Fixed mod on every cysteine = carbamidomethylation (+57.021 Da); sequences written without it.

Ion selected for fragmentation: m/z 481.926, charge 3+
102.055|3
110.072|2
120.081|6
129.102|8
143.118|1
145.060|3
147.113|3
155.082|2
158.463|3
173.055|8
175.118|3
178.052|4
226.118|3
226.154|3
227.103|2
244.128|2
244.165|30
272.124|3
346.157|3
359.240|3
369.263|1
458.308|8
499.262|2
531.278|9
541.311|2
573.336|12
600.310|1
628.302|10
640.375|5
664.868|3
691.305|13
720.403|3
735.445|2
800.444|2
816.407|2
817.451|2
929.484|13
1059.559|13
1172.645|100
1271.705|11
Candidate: DGVIRVICSAEPK - high, 99%
Explained intensity: 74%
Cleavages seen: 10 of 12
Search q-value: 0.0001
From protein: Large ribosomal subunit protein bL36 (rpmJ, P0A7Q7)
Protein positions: 20-32
Measured neutral mass: 1442.756 Da
Order not fixed by the main ion series: S9-E11
Annotation:
102.055|3 <imm. E>
110.072|2 <none>
120.081|6 <none>
129.102|8 <y(1)-H2O+>
143.118|1 <none>
145.060|3 <a(2)+>
147.113|3 <y(1)+>
155.082|2 <none>
158.463|3 <none>
173.055|8 <b(2)+>
175.118|3 <none>
178.052|4 <none>
226.118|3 <none>
226.154|3 <y(2)-H2O+>
227.103|2 <int(EP)>
244.128|2 <a(3)+>
244.165|30 <y(2)+>
272.124|3 <b(3)+>
346.157|3 <y(6)++>
359.240|3 <none>
369.263|1 <int(VIR)>
458.308|8 <none>
499.262|2 <none>
531.278|9 <y(5)+>
541.311|2 <b(5)+>
573.336|12 <none>
600.310|1 <none>
628.302|10 <none>
640.375|5 <b(6)+>
664.868|3 <y(12)++>
691.305|13 <y(6)+>
720.403|3 <none>
735.445|2 <b(7)-H2O+>
800.444|2 <none>
816.407|2 <none>
817.451|2 <none>
929.484|13 <none>
1059.559|13 <y(9)+>
1172.645|100 <y(10)+>
1271.705|11 <y(11)+>

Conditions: The biological material was derived from Escherichia coli. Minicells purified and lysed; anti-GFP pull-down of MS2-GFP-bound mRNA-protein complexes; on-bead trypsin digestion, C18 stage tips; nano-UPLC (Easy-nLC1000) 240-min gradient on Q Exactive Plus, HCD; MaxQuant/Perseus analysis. Recorded for this sample: strain: chi1488 (minicell-producing); material: minicells (cell poles); extract: anti-GFP pull-down of MS2-GFP-bound RNA, on-bead tryptic digest. Proteins were cut into peptides with trypsin. Instrument of acquisition: Q Exactive Plus. The software merged each recognised isotope cluster into one peak at charge 1.